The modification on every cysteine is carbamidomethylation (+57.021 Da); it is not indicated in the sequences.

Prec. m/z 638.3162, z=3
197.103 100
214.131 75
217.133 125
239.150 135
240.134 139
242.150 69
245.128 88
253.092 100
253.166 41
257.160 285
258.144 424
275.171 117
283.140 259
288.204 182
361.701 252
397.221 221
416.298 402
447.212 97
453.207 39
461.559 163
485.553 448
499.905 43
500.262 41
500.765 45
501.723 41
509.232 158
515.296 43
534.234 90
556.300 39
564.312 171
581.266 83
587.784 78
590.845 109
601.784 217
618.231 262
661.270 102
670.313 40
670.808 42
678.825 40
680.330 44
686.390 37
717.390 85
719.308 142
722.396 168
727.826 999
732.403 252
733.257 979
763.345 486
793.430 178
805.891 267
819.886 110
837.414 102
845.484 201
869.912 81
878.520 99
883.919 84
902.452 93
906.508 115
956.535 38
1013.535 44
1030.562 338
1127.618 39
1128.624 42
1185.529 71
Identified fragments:
mz,ion
275.171,y2 +QK
590.845,y10++
214.131,b2 +GR
618.231,b5 +CED
733.257,b6 +D
501.723,b8++ +LR
601.784,b10++ +SL
670.313,b11++ +H
727.826,b12++ +D
763.345,b13++ +A
819.886,b14++ +I
883.919,b15++ +Q
257.160,y2-H2O
258.144,y2-NH3
197.103,b2-NH3
1185.529,b10-NH3
719.308,b12-NH3++
242.150,int(IQ)
253.092,int(HD)
453.207,int(SLHD)
Putative peptide: GRCEDDLRSLHDAIQK
Match probability: 0.99
Monoisotopic mass: 1911.9221 Da | Bond coverage: 10 of 15 | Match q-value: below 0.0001 | Protein match: Paraflagellar rod protein 2C (LMXM_16_1430, E9AQV6) | Position in protein: 360-375 | Species: Leishmania mexicana | Neutral mass: 1911.927 Da | Order not fixed by the main ion series: G1-R2, C3-D5, L7-R8, S9-L10
Likely also present: FPGQLNSDLRK (2+, m/z 637.85): b2 245.128, y3 416.298, y6 732.403, y7 845.484, y9 1030.562, y10 1127.618

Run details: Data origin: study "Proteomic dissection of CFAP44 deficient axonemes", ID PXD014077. The sample derives from Leishmania mexicana MHOM/GT/2001/U1103. Recorded for this sample: strain: MHOM/GT/2001/U1103 Cas9 T7; material: flagellar skeletons (axonemes) of promastigotes; genotype: parental (Cas9 T7); extract: detergent- and salt-insoluble flagellar skeleton fraction. Digestion enzyme: trypsin. Which instrument and fragmentation? Q Exactive and HCD.